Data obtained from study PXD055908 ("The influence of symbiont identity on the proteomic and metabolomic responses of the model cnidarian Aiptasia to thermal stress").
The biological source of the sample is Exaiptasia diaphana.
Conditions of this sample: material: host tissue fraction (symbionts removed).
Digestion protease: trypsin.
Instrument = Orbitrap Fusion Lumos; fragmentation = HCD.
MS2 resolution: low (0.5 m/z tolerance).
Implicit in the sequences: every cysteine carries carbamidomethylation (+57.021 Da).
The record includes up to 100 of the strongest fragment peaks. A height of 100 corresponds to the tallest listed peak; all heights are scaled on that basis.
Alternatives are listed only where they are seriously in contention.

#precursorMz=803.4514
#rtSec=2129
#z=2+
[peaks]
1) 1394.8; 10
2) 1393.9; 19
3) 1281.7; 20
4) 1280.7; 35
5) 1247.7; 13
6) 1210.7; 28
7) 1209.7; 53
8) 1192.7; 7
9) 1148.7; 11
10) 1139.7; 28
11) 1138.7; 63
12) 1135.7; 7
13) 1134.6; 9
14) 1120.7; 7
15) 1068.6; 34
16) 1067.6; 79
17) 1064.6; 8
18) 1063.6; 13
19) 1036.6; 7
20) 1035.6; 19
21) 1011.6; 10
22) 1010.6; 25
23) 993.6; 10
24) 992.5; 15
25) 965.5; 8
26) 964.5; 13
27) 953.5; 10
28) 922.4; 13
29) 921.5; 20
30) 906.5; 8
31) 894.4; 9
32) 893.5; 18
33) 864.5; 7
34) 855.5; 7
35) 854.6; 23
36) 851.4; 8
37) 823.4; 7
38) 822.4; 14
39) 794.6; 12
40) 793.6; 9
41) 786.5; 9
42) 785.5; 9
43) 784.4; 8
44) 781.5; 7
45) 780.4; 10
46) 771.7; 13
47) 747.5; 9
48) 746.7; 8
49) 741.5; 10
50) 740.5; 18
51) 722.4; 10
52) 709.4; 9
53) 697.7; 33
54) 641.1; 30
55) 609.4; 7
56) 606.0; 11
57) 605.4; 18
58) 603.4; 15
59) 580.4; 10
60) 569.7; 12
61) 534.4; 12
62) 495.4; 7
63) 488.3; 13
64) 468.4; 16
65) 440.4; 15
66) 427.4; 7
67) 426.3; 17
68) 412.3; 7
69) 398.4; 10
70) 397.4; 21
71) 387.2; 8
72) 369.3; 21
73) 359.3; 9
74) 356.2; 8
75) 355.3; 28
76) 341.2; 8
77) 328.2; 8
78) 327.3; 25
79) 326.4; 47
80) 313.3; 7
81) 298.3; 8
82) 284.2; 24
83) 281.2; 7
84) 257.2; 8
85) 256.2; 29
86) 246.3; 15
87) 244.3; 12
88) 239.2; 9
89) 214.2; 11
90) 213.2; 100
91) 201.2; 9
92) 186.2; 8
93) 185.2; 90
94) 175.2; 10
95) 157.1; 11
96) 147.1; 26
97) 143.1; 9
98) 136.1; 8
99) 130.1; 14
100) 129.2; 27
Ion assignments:
129.2	y(1)-H2O
147.1	y(1)
185.2	a(2)
213.2	b(2)
246.3	y(2)
298.3	a(3)
326.4	b(3)
341.2	y(3)-H2O
359.3	y(3)
369.3	a(4)
397.4	b(4)
440.4	a(5)
468.4	b(5)
488.3	y(4)
534.4	y(10)^2
603.4	y(5)
605.4	y(12)^2
641.1	y(13)^2
697.7	y(14)^2
722.4	y(6)-H2O
740.5	y(6)
741.5	y(6) isotope
794.6	p-H2O^2
854.6	y(7)
855.5	y(7) isotope
953.5	y(8)
1010.6	y(9)
1011.6	y(9) isotope
1067.6	y(10)
1068.6	y(10) isotope
1120.7	y(11)-H2O
1138.7	y(11)
1139.7	y(11) isotope
1192.7	y(12)-NH3
1209.7	y(12)
1210.7	y(12) isotope
1247.7	b(13)
1280.7	y(13)
1281.7	y(13) isotope
1393.9	y(14)
1394.8	y(14) isotope
Best match: IVLAAAGGVNHDELVK - 99%
Error: -0.2 ppm
Matched intensity: 61%
Organism: Exaiptasia diaphana
Order not fixed by the main ion series: I1-V2